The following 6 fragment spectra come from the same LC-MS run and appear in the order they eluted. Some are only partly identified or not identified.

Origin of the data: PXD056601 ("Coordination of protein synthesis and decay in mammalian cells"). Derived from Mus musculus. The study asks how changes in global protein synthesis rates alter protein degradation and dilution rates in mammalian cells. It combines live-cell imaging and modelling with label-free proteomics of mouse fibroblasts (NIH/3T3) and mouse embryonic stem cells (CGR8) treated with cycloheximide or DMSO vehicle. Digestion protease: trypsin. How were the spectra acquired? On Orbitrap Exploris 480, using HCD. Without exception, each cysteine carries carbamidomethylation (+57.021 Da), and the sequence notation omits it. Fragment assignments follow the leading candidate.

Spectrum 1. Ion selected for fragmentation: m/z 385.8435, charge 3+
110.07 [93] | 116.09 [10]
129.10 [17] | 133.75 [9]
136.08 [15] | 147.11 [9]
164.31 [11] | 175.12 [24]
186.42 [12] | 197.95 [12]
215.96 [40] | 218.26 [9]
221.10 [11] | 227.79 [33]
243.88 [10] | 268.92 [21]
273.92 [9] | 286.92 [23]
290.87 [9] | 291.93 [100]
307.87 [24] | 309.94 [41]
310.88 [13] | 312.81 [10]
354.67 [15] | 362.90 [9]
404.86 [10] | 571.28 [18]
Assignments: none made
Proposed peptides: no reliable match

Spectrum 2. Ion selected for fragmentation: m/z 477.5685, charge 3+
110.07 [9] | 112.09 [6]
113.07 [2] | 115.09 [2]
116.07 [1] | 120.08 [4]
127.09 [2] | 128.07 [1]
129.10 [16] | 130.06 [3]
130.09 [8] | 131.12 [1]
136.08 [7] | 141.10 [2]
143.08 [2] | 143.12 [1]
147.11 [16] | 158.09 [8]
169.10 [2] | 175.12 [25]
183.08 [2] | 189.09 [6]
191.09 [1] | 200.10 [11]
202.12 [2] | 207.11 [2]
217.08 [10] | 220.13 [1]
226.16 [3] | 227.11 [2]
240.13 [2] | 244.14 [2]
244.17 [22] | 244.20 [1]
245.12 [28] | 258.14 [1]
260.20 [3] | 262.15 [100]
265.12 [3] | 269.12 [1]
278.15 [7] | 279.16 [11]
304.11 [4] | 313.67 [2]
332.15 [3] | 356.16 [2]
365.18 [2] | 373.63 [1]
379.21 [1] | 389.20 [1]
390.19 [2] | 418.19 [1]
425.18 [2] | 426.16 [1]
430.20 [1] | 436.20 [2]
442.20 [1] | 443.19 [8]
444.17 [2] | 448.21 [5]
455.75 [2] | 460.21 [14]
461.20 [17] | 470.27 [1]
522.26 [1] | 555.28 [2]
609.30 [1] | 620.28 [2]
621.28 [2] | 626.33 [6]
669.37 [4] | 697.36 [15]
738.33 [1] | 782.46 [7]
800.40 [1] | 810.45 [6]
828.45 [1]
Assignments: none made
Proposed peptides: not identified

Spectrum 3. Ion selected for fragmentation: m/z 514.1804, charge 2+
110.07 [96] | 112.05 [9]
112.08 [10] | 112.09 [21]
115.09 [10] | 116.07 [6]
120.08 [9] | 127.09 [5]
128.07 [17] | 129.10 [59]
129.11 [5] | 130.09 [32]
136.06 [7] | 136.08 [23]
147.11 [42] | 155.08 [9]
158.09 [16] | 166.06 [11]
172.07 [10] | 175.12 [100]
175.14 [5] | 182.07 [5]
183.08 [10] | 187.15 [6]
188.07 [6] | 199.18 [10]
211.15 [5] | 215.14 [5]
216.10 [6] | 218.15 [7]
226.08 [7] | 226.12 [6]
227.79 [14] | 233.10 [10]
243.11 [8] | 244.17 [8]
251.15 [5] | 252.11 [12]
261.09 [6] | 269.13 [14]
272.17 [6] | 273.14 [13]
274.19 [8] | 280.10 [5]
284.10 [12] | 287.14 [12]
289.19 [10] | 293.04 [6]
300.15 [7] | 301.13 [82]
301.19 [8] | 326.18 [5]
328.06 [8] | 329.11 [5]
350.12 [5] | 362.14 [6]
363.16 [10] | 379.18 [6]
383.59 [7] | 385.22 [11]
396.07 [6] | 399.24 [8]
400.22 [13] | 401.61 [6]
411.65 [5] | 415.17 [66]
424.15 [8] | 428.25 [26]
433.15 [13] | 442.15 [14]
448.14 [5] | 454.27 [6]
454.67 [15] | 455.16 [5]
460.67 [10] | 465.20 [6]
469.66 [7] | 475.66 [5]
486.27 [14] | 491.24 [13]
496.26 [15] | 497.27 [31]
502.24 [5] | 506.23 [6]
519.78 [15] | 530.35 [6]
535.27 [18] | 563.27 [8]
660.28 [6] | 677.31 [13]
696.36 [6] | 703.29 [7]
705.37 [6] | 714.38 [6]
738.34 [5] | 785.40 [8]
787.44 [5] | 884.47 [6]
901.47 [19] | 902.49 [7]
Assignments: none made
Proposed peptides: not identified

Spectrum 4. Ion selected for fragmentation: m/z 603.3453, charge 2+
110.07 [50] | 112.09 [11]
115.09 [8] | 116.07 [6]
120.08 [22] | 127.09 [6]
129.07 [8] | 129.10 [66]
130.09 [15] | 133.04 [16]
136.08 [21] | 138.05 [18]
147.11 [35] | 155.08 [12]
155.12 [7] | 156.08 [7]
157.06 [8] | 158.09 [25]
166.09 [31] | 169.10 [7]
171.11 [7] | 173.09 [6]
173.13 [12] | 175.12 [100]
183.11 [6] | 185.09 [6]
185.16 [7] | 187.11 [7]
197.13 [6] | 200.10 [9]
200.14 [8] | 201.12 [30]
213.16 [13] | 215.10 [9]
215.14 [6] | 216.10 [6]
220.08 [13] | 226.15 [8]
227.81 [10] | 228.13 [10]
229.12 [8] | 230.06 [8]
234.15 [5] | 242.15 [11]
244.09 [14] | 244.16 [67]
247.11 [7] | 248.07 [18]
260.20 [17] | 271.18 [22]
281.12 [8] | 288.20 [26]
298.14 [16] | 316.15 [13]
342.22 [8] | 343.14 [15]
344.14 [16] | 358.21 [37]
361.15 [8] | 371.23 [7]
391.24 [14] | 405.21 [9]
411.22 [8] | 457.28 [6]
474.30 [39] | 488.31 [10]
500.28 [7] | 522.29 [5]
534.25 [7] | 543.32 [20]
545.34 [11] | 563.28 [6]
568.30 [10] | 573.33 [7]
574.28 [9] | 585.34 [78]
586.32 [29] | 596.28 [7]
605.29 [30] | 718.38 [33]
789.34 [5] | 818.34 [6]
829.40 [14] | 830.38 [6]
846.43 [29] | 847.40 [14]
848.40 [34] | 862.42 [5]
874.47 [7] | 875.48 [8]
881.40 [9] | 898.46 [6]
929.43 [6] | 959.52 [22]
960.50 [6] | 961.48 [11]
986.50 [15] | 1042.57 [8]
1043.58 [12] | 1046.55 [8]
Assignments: none made
Proposed peptides: not identified

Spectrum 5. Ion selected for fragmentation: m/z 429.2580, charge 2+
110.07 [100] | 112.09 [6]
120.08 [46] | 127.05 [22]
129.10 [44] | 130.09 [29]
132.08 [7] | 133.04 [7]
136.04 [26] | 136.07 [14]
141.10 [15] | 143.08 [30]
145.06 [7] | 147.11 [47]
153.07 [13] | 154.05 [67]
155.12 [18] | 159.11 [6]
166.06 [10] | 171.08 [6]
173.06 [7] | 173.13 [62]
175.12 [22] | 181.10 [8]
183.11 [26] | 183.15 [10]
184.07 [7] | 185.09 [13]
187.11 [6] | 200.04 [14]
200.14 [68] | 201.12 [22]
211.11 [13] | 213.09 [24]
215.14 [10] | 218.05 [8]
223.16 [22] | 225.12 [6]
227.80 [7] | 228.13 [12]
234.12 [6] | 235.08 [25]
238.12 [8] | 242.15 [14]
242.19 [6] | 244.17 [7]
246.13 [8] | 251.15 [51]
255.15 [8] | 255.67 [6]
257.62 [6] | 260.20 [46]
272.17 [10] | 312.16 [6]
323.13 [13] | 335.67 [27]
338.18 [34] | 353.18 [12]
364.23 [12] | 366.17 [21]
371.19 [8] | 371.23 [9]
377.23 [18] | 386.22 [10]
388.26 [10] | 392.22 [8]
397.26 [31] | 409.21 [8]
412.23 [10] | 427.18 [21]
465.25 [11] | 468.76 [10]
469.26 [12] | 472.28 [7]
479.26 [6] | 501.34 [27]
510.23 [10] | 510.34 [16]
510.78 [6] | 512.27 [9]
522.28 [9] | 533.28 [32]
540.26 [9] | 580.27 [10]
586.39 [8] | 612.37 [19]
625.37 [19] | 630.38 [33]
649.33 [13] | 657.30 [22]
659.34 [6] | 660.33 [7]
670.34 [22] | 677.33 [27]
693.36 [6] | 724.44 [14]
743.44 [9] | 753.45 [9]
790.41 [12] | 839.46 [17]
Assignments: 129.10 (y1-H2O); 130.09 (y1-NH3); 147.11 (y1); 200.14 (a2); 211.11 (b2-NH3); 228.13 (b2); 242.19 (y2-H2O); 260.20 (y2); 371.23 (y3-NH3); 388.26 (y3); 501.34 (y4); 612.37 (y5-H2O); 630.38 (y5)
Proposed peptides:
1) NLELQLK | 0.85
Intensity explained: 21%
Another precursor seems to contribute: ISM(ox)PDVDLHIK (3+), giving 201.12 (b2); 397.26 (y3); 510.34 (y4); 625.37 (y5); 724.44 (y6); 839.46 (y7)

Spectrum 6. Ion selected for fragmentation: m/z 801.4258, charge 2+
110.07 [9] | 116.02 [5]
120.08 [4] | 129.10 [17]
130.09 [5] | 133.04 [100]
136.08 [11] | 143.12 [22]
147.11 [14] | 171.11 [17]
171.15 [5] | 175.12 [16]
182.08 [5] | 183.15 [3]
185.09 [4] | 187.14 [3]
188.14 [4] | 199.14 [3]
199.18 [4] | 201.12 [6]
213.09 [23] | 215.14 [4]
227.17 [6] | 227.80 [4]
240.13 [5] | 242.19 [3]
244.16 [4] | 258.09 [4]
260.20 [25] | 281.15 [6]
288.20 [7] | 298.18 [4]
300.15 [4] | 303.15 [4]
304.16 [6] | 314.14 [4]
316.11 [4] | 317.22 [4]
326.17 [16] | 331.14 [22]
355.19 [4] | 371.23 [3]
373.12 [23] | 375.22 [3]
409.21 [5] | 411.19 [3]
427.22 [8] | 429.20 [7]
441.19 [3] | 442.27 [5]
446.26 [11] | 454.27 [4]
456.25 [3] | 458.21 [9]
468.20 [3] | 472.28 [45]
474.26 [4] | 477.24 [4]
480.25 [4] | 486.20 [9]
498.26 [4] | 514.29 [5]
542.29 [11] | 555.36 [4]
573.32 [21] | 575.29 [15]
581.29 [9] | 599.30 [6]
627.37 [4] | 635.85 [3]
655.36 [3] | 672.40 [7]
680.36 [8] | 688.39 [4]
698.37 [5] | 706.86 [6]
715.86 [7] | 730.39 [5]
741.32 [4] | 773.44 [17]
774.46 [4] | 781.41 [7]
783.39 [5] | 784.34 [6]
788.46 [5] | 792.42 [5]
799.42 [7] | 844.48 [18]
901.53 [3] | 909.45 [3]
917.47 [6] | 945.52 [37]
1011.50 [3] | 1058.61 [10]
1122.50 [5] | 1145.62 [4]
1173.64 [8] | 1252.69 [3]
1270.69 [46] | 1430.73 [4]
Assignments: none made
Proposed peptides: not identified